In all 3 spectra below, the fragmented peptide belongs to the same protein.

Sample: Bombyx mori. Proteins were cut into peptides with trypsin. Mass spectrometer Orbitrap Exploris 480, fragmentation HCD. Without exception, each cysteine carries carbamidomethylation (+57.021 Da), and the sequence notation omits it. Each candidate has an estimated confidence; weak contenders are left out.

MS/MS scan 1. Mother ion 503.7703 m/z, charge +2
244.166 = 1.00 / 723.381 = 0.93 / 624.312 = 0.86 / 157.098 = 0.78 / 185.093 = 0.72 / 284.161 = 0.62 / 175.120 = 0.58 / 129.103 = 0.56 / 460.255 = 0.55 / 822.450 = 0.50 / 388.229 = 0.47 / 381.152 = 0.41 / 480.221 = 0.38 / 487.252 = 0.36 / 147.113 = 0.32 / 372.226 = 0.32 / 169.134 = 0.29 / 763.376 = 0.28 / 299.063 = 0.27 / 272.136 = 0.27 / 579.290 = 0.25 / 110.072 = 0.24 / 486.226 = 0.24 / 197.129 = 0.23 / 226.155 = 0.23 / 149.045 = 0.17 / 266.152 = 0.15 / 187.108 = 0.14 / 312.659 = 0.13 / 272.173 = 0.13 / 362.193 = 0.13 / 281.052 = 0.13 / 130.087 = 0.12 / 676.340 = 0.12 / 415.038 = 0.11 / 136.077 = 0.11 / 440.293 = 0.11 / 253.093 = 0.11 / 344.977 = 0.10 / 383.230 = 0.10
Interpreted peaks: 147.113 is y1 +K; 244.166 is y2 +P; 372.226 is y4 +GA; 487.252 is y5 +D; 624.312 is y6 +H; 312.659 is y6++; 723.381 is y7 +V; 362.193 is y7++; 822.450 is y8 +V; 460.255 is y9++ +P; 185.093 is b2 +SP; 284.161 is b3 +V; 383.230 is b4 +V; 763.376 is b8; 129.103 is y1-H2O; 130.087 is y1-NH3; 226.155 is y2-H2O; 266.152 is b3-H2O; 157.098 is a2; 169.134 is internal PV-CO; 197.129 is internal PV; 253.093 is internal HD; 381.152 is internal HDGA; 110.072 is Imm-H
What it could be:
#1 SPVVHDGAPK (almost certain, 99%)

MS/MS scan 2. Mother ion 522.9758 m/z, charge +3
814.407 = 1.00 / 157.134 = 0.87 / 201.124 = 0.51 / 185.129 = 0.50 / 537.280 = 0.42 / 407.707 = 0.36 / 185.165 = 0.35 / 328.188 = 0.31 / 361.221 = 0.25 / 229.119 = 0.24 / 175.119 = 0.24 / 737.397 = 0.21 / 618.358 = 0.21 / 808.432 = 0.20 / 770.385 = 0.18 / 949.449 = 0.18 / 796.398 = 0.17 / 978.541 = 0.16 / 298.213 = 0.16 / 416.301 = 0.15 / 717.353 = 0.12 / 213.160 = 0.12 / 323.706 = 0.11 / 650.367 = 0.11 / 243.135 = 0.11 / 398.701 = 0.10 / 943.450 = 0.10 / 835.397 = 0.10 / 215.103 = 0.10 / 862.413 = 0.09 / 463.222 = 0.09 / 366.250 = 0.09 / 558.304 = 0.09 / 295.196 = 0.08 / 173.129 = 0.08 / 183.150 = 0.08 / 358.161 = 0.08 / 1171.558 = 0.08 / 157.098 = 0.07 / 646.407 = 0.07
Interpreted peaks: 175.119 is y1 +R; 537.280 is y5; 650.367 is y6 +L; 737.397 is y7 +S; 808.432 is y8 +A; 978.541 is y10 +GL; 558.304 is y11++ +H; 295.196 is b5++; 646.407 is b6 +G; 323.706 is b6++
What it could be:
#1 KPILHGLASLGFSAR (almost certain, 99%)

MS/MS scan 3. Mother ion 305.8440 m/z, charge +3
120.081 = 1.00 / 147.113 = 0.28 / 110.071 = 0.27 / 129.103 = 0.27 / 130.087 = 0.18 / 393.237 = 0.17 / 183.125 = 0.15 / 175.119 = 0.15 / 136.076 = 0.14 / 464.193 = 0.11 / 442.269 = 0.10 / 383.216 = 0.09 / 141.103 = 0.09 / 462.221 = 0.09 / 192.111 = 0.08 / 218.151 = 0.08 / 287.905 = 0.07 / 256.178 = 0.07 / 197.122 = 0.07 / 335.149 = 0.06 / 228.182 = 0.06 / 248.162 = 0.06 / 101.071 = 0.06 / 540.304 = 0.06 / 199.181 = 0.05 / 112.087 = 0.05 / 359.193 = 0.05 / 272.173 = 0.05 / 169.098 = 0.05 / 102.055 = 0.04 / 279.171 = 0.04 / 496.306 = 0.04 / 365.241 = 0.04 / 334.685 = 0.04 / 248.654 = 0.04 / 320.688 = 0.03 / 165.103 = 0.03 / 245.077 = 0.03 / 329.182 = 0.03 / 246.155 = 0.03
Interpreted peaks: 147.113 is y1 +K; 248.162 is y2 +T; 256.178 is b2 +RV; 393.237 is b3 +H; 197.122 is b3++; 540.304 is b4 +F; 334.685 is b5++ +Q; 129.103 is y1-H2O; 130.087 is y1-NH3; 359.193 is y3-NH3; 120.081 is b2-NH3++; 228.182 is a2; 365.241 is a3; 101.071 is Imm-Q; 110.071 is Imm-H; 112.087 is Imm-R-NH3
What it could be:
#1 RVHFQTK (almost certain, 99%)

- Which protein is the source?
  Peroxisomal multifunctional enzyme type 2 (101745499, A0A8R2AN00).

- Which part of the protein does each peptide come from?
  KPILHGLASLGFSAR (511-525), RVHFQTK (566-572), SPVVHDGAPK (657-666).

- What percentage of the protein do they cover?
  Residues covered: 32; residues in the protein: 722; coverage: 4%.